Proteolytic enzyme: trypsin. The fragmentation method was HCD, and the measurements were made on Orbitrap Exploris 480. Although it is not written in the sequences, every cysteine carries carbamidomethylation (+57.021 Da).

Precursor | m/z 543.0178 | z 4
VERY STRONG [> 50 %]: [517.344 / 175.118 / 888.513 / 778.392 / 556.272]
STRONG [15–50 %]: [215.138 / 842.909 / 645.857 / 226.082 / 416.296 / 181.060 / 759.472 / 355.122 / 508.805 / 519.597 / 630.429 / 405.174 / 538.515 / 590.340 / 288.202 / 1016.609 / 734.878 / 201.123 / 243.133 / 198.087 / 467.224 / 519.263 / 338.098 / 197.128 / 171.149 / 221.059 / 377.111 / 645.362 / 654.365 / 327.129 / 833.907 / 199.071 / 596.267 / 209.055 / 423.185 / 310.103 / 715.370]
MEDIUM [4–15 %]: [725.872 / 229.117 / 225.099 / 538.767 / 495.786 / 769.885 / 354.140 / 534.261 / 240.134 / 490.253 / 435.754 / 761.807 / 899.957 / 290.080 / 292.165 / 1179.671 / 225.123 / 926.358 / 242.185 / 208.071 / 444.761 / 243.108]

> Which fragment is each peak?
175.118 y1+ +R
288.202 y2+ +L
416.296 y3+ +K
517.344 y4+ +T
630.429 y5+ +I
759.472 y6+ +E
888.513 y7+ +E
444.761 y7++
1016.609 y8+ +K
508.805 y8++
1179.671 y9+ +Y
590.340 y9++
734.878 y11++ +CQ(deam)
490.253 y11+++
778.392 y12++ +S
519.263 y12+++
842.909 y13++ +E
243.108 b2+ +QN
435.754 y7-H2O++
645.857 y10-H2O++
725.872 y11-H2O++
769.885 y12-NH3++
833.907 y13-H2O++
225.099 b2-H2O+
226.082 b2-NH3+
354.140 b3-H2O+
355.122 b3-NH3+
467.224 b4-H2O+
596.267 b5-H2O+
761.807 b12-NH3++
538.515 prec-H2O++++
197.128 int(IT-H2O)
215.138 int(IT)
225.123 int(EL-H2O)
242.185 int(KL)
243.133 int(EL)
290.080 int(CQ(deam))
292.165 int(YK)
377.111 int(ESC)
519.597 y12+++ M+1
538.767 prec-H2O++++ M+1

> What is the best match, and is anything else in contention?
QNELESCQ(deam)YKEEITKLR (95%)

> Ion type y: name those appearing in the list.
y1, y2, y3, y4, y5, y6, y7, y8, y9, y11, y12 and y13.

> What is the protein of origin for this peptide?
60 kDa neurofilament protein (Q01240, Doryteuthis pealeii), residues 395 to 411; the same sequence is also encoded elsewhere (other genes: 2).

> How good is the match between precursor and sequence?
The error is +0.1 ppm, given a calculated m/z of 543.0178.